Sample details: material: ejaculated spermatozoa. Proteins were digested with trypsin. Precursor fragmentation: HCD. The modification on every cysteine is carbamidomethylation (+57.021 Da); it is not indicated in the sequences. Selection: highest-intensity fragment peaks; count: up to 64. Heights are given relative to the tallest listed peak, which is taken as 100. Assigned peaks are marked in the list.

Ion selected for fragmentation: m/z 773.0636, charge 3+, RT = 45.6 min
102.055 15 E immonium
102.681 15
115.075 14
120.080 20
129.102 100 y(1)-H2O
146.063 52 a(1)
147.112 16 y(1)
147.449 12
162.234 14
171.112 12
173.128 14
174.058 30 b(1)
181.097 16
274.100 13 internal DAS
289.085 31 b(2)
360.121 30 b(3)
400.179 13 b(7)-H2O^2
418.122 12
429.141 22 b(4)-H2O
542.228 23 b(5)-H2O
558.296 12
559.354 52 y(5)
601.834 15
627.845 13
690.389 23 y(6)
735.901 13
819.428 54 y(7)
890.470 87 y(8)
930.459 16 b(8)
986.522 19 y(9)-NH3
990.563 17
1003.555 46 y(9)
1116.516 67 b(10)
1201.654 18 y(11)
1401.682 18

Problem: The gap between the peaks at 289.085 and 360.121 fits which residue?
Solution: The step is 71.036; alanine (A) has residue mass 71.037 and matches it.

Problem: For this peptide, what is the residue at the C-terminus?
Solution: Lysine, K.

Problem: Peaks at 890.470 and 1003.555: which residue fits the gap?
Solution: A difference of 113.085 is observed; it matches leucine or isoleucine (L/I), residue mass 113.084.

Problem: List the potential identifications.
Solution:
- [Acetyl]-MDASLEKIADPTLAEMGKNLK, 99%

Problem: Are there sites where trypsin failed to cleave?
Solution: Yes: after K7 and K18 (2 in all).